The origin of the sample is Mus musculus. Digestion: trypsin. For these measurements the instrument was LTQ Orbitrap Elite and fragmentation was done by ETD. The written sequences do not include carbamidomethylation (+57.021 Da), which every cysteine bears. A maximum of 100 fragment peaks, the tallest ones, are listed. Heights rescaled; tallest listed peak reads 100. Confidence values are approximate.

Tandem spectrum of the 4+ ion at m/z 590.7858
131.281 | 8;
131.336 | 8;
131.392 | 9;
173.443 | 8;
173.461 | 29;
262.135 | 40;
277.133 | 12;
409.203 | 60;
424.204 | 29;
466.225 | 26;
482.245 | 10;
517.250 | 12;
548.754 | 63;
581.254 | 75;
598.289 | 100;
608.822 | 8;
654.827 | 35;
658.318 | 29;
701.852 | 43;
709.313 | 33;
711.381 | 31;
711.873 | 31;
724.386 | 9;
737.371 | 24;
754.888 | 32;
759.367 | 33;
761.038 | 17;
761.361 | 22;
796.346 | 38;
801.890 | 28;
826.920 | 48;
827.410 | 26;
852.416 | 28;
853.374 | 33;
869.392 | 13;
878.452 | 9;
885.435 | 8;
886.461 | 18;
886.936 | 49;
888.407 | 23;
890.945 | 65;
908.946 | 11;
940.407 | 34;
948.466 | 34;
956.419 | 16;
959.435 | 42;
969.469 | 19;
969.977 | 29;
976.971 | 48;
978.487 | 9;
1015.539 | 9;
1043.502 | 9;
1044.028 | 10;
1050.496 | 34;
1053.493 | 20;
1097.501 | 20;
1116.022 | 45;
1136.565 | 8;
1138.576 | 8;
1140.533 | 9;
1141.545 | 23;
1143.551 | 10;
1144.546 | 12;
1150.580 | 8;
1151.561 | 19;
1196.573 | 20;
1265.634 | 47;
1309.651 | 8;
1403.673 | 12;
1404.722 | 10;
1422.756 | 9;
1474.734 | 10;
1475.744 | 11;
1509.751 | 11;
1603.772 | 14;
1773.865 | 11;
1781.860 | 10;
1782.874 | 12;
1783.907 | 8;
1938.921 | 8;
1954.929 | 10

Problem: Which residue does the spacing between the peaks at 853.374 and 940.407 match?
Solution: Taking the difference yields 87.033, in agreement with serine (S), residue mass 87.032.

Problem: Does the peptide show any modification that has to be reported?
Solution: No reportable modification.

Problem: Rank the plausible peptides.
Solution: VCFHPTEAHVLLSGSQDGFMK (prob. 0.99)

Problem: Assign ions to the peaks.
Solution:
| m/z | ion |
|---|---|
| 482.245 | y4+ |
| 956.419 | y9+ |
| 262.135 | z2+ |
| 409.203 | z3+ |
| 466.225 | z4+ |
| 581.254 | z5+ |
| 709.313 | z6+ |
| 796.346 | z7+ |
| 853.374 | z8+ |
| 940.407 | z9+ |
| 1053.493 | z10+ |
| 1265.634 | z12+ |
| 701.852 | z13++ |
| 737.371 | z14++ |
| 801.890 | z15++ |
| 852.416 | z16++ |
| 969.469 | z18++ |
| 277.133 | c2+ |
| 424.204 | c3+ |
| 658.318 | c5+ |
| 759.367 | c6+ |
| 888.407 | c7+ |
| 959.435 | c8+ |
| 548.754 | c9++ |
| 598.289 | c10++ |
| 654.827 | c11++ |
| 711.381 | c12++ |
| 754.888 | c13++ |
| 826.920 | c15++ |
| 890.945 | c16++ |
| 948.466 | c17++ |
| 976.971 | c18++ |
| 1050.496 | c19++ |
| 1116.022 | c20++ |
| 1474.734 | z14+H+ |
| 969.977 | z18++ iso1 |
| 1475.744 | z14+H+ iso1 |

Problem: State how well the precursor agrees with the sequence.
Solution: That is an error of +2.2 ppm, since the calculated m/z is 590.7845.

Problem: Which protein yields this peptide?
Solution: GATOR2 complex protein WDR24 (Wdr24, Q8CFJ9), residues 126 to 146.